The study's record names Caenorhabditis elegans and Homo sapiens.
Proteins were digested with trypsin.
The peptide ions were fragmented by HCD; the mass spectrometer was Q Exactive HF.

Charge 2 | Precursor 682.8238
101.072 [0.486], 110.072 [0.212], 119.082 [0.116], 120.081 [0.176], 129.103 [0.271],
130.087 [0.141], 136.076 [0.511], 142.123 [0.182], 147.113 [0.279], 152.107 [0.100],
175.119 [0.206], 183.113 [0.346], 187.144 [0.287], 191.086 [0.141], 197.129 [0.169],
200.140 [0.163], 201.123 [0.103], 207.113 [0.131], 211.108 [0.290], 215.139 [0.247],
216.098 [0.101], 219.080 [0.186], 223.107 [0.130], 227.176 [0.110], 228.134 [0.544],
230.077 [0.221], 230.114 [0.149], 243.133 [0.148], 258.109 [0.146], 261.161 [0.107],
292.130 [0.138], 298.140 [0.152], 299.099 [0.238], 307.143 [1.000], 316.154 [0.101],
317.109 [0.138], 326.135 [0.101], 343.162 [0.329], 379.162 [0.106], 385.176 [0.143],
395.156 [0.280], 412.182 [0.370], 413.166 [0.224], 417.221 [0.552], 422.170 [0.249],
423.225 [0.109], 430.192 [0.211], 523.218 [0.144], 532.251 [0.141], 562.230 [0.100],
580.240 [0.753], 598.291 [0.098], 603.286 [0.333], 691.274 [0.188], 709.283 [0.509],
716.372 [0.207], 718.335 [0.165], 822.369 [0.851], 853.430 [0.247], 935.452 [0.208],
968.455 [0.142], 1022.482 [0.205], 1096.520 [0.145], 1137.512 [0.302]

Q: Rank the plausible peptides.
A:
1. LNDSILEGTDC(cam)K, probability 99%

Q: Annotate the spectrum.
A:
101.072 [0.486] [?], 110.072 [0.212] [?], 119.082 [0.116] [?], 120.081 [0.176] [?], 129.103 [0.271] [y1-H2O],
130.087 [0.141] [y1-NH3], 136.076 [0.511] [?], 142.123 [0.182] [?], 147.113 [0.279] [y1], 152.107 [0.100] [?],
175.119 [0.206] [?], 183.113 [0.346] [internal SI-H2O], 187.144 [0.287] [?], 191.086 [0.141] [?], 197.129 [0.169] [?],
200.140 [0.163] [a2], 201.123 [0.103] [internal SI], 207.113 [0.131] [?], 211.108 [0.290] [b2-NH3], 215.139 [0.247] [internal LE-CO],
216.098 [0.101] [?], 219.080 [0.186] [?], 223.107 [0.130] [?], 227.176 [0.110] [internal IL], 228.134 [0.544] [b2],
230.077 [0.221] [internal ND], 230.114 [0.149] [?], 243.133 [0.148] [internal LE], 258.109 [0.146] [?], 261.161 [0.107] [?],
292.130 [0.138] [?], 298.140 [0.152] [?], 299.099 [0.238] [internal NDS-H2O], 307.143 [1.000] [y2], 316.154 [0.101] [?],
317.109 [0.138] [internal NDS], 326.135 [0.101] [b3-NH3], 343.162 [0.329] [b3], 379.162 [0.106] [?], 385.176 [0.143] [?],
395.156 [0.280] [?], 412.182 [0.370] [b4-H2O], 413.166 [0.224] [b4-NH3], 417.221 [0.552] [?], 422.170 [0.249] [y3],
423.225 [0.109] [?], 430.192 [0.211] [b4], 523.218 [0.144] [y4], 532.251 [0.141] [?], 562.230 [0.100] [y5-H2O],
580.240 [0.753] [y5], 598.291 [0.098] [?], 603.286 [0.333] [?], 691.274 [0.188] [y6-H2O], 709.283 [0.509] [y6],
716.372 [0.207] [?], 718.335 [0.165] [?], 822.369 [0.851] [y7], 853.430 [0.247] [?], 935.452 [0.208] [y8],
968.455 [0.142] [?], 1022.482 [0.205] [y9], 1096.520 [0.145] [?], 1137.512 [0.302] [y10]

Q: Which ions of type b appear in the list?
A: b2, b3 and b4.

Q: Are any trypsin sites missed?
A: Count: 0.